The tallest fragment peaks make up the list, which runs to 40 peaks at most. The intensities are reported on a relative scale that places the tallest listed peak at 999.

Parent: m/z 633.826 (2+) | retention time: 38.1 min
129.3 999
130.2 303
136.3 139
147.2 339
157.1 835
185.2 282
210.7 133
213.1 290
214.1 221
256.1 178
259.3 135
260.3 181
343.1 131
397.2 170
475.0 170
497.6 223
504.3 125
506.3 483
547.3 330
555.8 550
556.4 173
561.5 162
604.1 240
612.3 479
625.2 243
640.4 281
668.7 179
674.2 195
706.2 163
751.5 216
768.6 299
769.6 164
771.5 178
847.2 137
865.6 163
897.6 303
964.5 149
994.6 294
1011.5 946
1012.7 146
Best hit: [Carbamyl]-LVNEQENHLK (very likely, 85%); alternatively other (long shot, 15%)
PTMs: carbamylation on the N-terminus
Elemental formula: C53H87N17O19
Bond coverage: 8 of 9
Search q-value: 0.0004
Residues the ladder does not order: E6-N7
Assigned peaks: 147.2 (y_1), 260.3 (y_2), 397.2 (y_3), 640.4 (y_5), 768.6 (y_6), 897.6 (y_7), 1011.5 (y_8), 506.3 (y_8^2), 555.8 (y_9^2), 157.1 (b_1), 256.1 (b_2), 504.3 (b_8^2), 751.5 (y_6-NH3), 994.6 (y_8-NH3), 129.3 (a_1 or y_1-H2O), 625.2 (precursor-H2O^2), 769.6 (y_6 iso1), 1012.7 (y_8 iso1)

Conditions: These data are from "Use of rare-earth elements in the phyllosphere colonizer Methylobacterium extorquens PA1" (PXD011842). Taxon: Methylorubrum extorquens PA1. Recorded for this sample: strain: PA1; material: bacterial cells. The proteins were cleaved with trypsin. Spectra were recorded on Orbitrap Fusion using HCD fragmentation. Fragments were measured at unit resolution, so match them within 0.5 m/z.